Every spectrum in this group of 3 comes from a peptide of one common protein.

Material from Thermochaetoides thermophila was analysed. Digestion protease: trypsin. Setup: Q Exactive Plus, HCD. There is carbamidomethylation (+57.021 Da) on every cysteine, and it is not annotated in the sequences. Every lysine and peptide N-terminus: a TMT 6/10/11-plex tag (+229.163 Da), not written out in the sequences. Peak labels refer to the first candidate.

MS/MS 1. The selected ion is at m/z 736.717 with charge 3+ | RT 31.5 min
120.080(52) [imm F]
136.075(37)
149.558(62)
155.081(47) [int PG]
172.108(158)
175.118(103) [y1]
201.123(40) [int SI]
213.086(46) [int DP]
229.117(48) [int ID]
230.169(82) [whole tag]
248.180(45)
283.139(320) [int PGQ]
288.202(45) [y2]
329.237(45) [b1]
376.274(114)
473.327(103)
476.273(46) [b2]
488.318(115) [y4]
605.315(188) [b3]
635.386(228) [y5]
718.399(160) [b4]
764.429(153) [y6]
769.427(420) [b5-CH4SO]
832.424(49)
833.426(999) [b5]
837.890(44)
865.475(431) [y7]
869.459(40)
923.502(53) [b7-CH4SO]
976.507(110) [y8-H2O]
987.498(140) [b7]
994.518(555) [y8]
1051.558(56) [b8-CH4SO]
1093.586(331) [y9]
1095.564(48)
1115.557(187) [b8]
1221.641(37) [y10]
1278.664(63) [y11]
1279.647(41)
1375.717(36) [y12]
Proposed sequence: VM[Oxidation]EIDPGQVETEFSIIR (99%)

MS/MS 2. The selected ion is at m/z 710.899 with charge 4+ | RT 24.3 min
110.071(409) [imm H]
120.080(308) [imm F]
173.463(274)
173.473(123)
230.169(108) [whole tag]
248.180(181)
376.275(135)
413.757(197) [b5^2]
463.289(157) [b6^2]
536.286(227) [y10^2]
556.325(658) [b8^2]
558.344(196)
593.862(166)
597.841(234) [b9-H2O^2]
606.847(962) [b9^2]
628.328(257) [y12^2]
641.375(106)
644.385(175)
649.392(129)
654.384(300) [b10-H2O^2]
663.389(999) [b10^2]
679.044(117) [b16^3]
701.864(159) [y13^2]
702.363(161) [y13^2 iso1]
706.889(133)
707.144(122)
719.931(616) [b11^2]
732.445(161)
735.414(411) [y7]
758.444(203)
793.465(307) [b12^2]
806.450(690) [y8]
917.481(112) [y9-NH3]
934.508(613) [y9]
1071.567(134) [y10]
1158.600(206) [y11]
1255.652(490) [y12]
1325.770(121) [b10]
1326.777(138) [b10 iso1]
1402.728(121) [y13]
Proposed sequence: RQNVVVADTLIFPSHQAGAGVLYR (99%)

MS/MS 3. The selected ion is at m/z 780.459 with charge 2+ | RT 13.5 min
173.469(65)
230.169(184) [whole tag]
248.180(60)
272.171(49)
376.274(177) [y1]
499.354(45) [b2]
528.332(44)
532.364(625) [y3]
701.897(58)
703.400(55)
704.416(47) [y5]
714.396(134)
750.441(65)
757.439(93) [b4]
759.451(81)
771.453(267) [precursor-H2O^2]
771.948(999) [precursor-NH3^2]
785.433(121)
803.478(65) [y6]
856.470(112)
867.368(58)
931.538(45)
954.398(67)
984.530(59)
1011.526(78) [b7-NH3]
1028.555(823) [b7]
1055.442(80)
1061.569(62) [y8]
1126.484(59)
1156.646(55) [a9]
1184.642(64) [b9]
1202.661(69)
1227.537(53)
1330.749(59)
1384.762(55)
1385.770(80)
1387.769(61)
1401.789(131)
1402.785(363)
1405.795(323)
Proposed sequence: IREEVGDGVK (99%)

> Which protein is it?
Major facilitator superfamily (MFS) profile domain-containing protein (CTHT_0033850, G0S5W4, Chaetomium thermophilum).

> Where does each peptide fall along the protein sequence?
IREEVGDGVK (522-531), VMEIDPGQVETEFSIIR (659-675), RQNVVVADTLIFPSHQAGAGVLYR (712-735).

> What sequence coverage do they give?
Of the 738 residues in the protein, the peptides cover 51, or 7%.